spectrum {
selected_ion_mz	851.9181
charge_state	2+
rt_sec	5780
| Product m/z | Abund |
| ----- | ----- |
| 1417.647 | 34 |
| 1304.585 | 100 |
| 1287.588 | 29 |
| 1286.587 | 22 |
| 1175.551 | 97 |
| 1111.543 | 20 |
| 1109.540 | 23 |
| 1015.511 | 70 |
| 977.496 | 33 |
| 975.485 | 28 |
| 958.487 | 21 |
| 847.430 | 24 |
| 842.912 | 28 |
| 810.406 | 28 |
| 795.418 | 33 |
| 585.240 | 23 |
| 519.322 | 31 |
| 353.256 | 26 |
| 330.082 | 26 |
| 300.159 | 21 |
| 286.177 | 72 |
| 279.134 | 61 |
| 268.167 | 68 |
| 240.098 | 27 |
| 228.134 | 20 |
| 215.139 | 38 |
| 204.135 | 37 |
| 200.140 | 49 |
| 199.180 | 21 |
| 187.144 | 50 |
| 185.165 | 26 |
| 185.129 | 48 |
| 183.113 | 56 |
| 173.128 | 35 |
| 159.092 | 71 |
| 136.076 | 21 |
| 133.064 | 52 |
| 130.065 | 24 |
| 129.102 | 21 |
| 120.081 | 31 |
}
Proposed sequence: LATIEC(cam)GYFETALSK
Confidence in the match: 90%
Monoisotopic mass: 1701.8284 Da
Precursor error: -3.9 ppm
Share of listed intensity explained: 53%
Bond coverage: 8 of 14
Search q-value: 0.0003
Protein's organism: Saccharomyces cerevisiae
Precursor neutral mass: 1701.822 Da
Order not shown by the fragments: L1-A2, F9-E10, T11-K15
Annotated peaks: 1304.585 -> y11, 1175.551 -> y10, 286.177 -> b3, 1015.511 -> y9, 268.167 -> b3-H2O, 187.144 -> internal TI-CO, 185.129 -> b2, 215.139 -> internal TI, 1417.647 -> y12, 795.418 -> y7, 120.081 -> immonium F, 519.322 -> y5, 1287.588 -> y11-H2O isotope, 842.912 -> parent-H2O^2+, 1286.587 -> y11-H2O, 136.076 -> immonium Y, 958.487 -> y8, 129.102 -> y1-H2O

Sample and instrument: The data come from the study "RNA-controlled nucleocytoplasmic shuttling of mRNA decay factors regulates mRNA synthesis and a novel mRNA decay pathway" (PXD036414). The origin of the sample is Saccharomyces cerevisiae. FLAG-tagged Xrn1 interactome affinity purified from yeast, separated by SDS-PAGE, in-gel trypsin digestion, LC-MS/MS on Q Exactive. Recorded for this sample: treatment: anti-FLAG pull-down (bait Xrn1-FLAG); extract: SDS-PAGE in-gel tryptic digest. Proteins were digested with trypsin. Instrument: Q Exactive; fragmentation: HCD.